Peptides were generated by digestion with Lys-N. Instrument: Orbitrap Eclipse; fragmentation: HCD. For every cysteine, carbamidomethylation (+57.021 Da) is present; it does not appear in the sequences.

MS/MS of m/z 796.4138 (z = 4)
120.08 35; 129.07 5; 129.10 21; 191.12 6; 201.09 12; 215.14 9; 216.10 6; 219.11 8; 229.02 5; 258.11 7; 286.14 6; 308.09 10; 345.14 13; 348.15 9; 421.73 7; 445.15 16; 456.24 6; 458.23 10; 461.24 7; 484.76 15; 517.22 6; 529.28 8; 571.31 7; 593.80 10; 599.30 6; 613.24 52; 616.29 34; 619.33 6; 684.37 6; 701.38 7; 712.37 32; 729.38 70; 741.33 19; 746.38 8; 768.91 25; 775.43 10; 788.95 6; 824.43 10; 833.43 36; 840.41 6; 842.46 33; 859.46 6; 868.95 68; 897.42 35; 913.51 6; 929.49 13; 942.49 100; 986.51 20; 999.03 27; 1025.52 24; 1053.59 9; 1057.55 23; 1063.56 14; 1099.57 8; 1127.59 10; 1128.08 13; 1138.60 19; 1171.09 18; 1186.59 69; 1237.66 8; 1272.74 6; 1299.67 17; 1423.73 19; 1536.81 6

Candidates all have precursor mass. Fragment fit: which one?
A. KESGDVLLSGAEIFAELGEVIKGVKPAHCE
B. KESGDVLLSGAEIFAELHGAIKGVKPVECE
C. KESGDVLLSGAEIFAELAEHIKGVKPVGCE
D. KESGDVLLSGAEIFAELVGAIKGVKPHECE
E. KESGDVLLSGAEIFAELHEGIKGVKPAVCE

It is A, KESGDVLLSGAEIFAELGEVIKGVKPAHCE.

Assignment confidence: 99%
Peak assignments: 120.08 is imm. F | 129.07 is GA internal | 191.12 is FA-CO internal | 201.09 is AE internal | 216.10 is SGA internal | 219.11 is FA internal | 258.11 is GAE internal | 286.14 is GEV internal | 308.09 is y(2) | 345.14 is SGAE internal | 348.15 is FAE internal | 421.73 is b(8)^2+ | 445.15 is y(3) | 456.24 is y(12)^3+ | 461.24 is AEIF internal | 484.76 is b(10)-H2O^2+ | 517.22 is b(5) | 529.28 is b(11)^2+ | 593.80 is b(12)^2+ | 613.24 is y(5) | 616.29 is b(6) | 619.33 is y(11)^2+ | 701.38 is a(7) | 712.37 is y(13)^2+ | 729.38 is b(7) | 741.33 is y(6) | 768.91 is y(14)^2+ | 824.43 is y(15)-H2O^2+ | 833.43 is y(15)^2+ | 840.41 is y(7) | 842.46 is b(8) | 868.95 is y(16)^2+ | 897.42 is y(8) | 913.51 is b(27)^3+ | 929.49 is b(9) | 942.49 is y(17)^2+ | 986.51 is b(10) | 999.03 is y(18)^2+ | 1025.52 is y(9) | 1057.55 is b(11) | 1063.56 is y(19)^2+ | 1138.60 is y(10) | 1171.09 is y(22)^2+ | 1186.59 is b(12) | 1237.66 is y(11) | 1299.67 is b(13) | 1423.73 is y(13) | 1536.81 is y(14)